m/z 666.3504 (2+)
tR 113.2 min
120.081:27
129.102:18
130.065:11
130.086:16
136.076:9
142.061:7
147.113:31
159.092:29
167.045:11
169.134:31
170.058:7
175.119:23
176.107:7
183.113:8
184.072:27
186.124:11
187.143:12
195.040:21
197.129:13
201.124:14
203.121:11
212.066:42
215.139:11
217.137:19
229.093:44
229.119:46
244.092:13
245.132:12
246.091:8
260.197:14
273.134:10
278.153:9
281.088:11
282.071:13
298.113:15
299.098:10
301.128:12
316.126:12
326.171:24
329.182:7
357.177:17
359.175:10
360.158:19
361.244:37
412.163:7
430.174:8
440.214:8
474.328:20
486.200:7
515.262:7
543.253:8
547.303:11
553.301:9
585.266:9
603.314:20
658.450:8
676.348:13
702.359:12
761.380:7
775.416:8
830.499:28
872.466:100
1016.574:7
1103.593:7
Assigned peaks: 147.113 y1 +K, 260.197 y2 +L, 361.244 y3 +T, 474.328 y4 +I, 658.450 y6 +AL, 830.499 y8 +GD, 1016.574 y9 +W, 229.093 b2 +NN, 316.126 b3 +S, 129.102 y1-H2O, 130.086 y1-NH3, 212.066 b2-NH3, 298.113 b3-H2O, 299.098 b3-NH3, 244.092 int(GDA), 357.177 int(GDAL), 430.174 int(WGDA), 159.092 imm W
Peptide call: NNSWGDALITLK
Probability: 99%
Molecular formula: C59H94N16O19
Calculated monoisotopic mass: 1330.6881 Da
Precursor mass error: -1.4 ppm
Bonds covered: 8 of 11
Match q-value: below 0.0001
Species: Proteus mirabilis
Observed mass: 1330.686 Da
Order not fixed by the main ion series: G5-D6, A7-L8

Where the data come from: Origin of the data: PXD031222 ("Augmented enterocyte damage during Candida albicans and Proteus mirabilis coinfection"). Species listed for the study: Candida albicans and Proteus mirabilis HI4320. The sample: strain: HI4320; medium: KBM cell culture medium; treatment: none (unconditioned medium); time: 5 h. Proteins were cut into peptides with trypsin. MS instrument: Q Exactive HF.